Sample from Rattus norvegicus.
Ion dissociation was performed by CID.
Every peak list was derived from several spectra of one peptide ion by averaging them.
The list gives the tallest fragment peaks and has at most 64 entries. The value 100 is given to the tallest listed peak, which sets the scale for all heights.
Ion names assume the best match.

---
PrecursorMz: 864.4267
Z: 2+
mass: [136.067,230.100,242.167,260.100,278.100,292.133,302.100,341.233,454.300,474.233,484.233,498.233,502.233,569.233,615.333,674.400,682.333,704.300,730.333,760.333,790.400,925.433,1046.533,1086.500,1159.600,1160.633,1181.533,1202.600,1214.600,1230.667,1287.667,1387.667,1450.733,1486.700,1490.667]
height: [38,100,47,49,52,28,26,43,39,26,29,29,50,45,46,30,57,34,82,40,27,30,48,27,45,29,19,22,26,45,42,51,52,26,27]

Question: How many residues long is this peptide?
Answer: It has 16 residues.

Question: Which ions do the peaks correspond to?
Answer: y5 at 569.233 | y6 at 682.333 | y8 at 925.433 | y12 at 1387.667 | y13 at 1486.700 | b5 at 454.300 | b7 at 674.400 | b10 at 1046.533 | b11 at 1159.600 | b12 at 1230.667 | b13 at 1287.667 | b14 at 1450.733 | internal AGY at 292.133

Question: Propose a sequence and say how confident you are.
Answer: GALVLGYEGWLAGYQM, very strong, 99%

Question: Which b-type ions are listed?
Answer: b5, b7, b10, b11, b12, b13 and b14.

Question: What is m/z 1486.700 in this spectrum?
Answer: That peak, m/z 1486.700, is y13: the last 13 residues (VLGYEGWLAGYQM), charge 1+.